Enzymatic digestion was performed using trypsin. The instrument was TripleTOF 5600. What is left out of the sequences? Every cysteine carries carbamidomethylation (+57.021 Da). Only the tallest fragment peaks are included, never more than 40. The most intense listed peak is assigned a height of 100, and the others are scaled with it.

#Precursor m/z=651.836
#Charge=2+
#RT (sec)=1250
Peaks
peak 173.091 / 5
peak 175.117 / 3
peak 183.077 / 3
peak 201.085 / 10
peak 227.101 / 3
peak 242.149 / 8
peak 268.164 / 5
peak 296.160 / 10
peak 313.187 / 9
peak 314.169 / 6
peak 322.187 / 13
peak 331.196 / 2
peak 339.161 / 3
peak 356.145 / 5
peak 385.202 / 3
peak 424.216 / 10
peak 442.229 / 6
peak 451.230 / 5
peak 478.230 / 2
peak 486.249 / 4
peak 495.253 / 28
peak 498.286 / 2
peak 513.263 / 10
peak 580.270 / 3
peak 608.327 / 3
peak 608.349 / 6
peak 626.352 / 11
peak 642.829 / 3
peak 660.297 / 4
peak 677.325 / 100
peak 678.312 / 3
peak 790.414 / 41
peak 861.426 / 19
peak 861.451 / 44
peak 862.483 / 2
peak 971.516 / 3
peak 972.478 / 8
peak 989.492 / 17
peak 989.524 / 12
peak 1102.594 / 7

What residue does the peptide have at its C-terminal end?
That is arginine (R).

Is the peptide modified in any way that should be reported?
Nope.

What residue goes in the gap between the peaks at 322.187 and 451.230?
That is a gap of 129.043, so it matches glutamate (E) (residue mass 129.043).

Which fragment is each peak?
  175.117 y_1+
  322.187 y_2+
  451.230 y_3+
  580.270 y_4+
  677.325 y_5+
  339.161 y_5++
  790.414 y_6+
  861.451 y_7+
  989.492 y_8+
  495.253 y_8++
  1102.594 y_9+
  201.085 b_2+
  314.169 b_3+
  442.229 b_4+
  513.263 b_5+
  626.352 b_6+
  660.297 y_5-NH3+
  972.478 y_8-NH3+
  486.249 y_8-H2O++
  183.077 b_2-H2O+
  296.160 b_3-H2O+
  424.216 b_4-H2O+
  608.349 b_6-H2O+
  173.091 a_2+
  642.829 parent-H2O++
  227.101 internal PE
  242.149 internal LQ
  313.187 internal ALQ
  356.145 internal PEE

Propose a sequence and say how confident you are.
EALQALPEEFR
Assignment confidence: secure

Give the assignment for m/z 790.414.
The peak at m/z 790.414 comes from y_6+, that is, the last 6 residues (LPEEFR), charge 1+.

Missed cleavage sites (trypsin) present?
Missed sites: 0.

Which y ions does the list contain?
y1, y2, y3, y4, y5, y6, y7, y8 and y9.

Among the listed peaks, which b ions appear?
b2, b3, b4, b5 and b6.